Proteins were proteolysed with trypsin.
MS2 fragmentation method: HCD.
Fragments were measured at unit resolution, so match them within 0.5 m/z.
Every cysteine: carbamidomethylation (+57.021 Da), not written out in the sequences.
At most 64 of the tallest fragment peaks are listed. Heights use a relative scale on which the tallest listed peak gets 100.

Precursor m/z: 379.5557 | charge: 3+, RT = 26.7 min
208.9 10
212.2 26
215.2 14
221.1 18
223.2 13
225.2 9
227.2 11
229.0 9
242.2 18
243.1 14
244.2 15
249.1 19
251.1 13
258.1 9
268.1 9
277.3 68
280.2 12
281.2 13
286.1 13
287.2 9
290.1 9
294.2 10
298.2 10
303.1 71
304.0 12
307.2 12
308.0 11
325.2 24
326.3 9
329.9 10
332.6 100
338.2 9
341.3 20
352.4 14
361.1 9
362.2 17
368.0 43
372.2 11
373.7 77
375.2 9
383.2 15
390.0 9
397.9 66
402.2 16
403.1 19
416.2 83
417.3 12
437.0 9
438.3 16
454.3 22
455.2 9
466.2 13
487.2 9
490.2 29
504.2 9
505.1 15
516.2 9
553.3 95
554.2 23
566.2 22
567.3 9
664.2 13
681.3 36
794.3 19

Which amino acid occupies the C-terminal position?
Arginine (R).

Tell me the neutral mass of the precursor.
Multiplying (m/z − 1.00728) by 3 gives a neutral mass of 1135.645 Da.

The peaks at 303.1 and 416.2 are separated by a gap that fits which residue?
The separation is 113.1, consistent with leucine or isoleucine (L/I) at residue mass 113.1.

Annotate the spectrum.
277.3 y4++; 286.1 y2-NH3+; 303.1 y2+; 341.3 y5++; 373.7 parent-H2O+++; 397.9 y6++; 416.2 y3+; 417.3 y3+ M+1; 454.3 y7++; 553.3 y4+; 554.2 y4+ M+1; 681.3 y5+; 794.3 y6+

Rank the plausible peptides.
QTILQHIQR (99%)

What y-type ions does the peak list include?
y2, y3, y4, y5, y6 and y7.

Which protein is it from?
Endoribonuclease YloC (yloC, O34441), residues 51 to 59.